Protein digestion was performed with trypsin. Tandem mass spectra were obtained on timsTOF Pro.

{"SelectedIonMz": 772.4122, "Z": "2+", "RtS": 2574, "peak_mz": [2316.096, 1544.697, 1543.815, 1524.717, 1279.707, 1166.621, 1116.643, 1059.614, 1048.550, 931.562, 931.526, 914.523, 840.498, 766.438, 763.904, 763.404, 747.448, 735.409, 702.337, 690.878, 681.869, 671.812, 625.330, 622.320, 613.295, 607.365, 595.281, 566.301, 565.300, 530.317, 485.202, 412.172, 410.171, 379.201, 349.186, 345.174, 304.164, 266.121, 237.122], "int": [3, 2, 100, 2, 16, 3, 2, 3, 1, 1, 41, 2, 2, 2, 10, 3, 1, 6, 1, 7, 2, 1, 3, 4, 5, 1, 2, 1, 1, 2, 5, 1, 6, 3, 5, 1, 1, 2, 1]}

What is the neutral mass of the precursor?
The value is 1542.810 Da, the product of (m/z − 1.00728) and 2.

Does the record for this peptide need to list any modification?
No reportable modification.

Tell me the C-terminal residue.
K (lysine).

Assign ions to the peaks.
a2 (237.122), internal-GSVT (345.174), internal-YGK (349.186), y3 (379.201), b3-H2O (410.171), b4 (485.202), y10^2+ (530.317), y5 (565.300), b5-H2O (595.281), b5 (613.295), y6 (622.320), b12-NH3^2+ (625.330), y13-H2O^2+ (681.869), y13^2+ (690.878), y7 (735.409), precursor-H2O^2+ (763.404), precursor-NH3^2+ (763.904), y9 (931.526), b10-H2O (1048.550), y10 (1059.614), y11 (1116.643), y12 (1279.707), precursor (1543.815)

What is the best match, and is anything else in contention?
YTYGKPVLGSVTMK
How sure: almost certain, 99%

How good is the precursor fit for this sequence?
The theoretical value, m/z 772.4131, yields a relative error of -1.1 ppm.

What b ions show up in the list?
b4 and b5.